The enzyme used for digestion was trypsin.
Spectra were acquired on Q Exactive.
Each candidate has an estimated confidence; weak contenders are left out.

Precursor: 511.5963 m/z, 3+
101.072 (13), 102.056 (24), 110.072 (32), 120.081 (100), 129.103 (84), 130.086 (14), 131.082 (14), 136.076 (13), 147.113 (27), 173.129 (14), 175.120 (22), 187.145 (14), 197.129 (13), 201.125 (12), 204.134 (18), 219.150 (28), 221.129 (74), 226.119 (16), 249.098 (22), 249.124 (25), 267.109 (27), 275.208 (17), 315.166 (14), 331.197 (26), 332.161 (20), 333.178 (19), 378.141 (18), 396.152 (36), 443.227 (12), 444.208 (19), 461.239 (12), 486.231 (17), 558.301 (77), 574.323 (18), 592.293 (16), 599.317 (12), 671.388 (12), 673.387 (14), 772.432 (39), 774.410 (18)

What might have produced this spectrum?
KEGGGGITC[Carbamidomethyl]VLQEGK
Posterior probability: 0.99

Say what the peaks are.
101.072: imm. Q, 102.056: imm. E, 129.103: y1-H2O, 130.086: y1-NH3, 147.113: y1, 204.134: y2, 315.166: b3, 333.178: y3, 443.227: y4-H2O, 444.208: y4-NH3, 461.239: y4, 486.231: b6, 574.323: y5, 592.293: b12-NH3(2+), 599.317: b7, 673.387: y6

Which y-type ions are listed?
y1, y2, y3, y4, y5 and y6.

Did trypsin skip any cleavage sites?
No cut occurred after K1, so the count is 1.

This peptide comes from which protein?
coproporphyrinogen oxidase (NCU01546, F5H9D4), residues 134 to 148.

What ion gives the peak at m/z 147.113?
At m/z 147.113 the ion is y1, which denotes the last residue (K), charge 1+.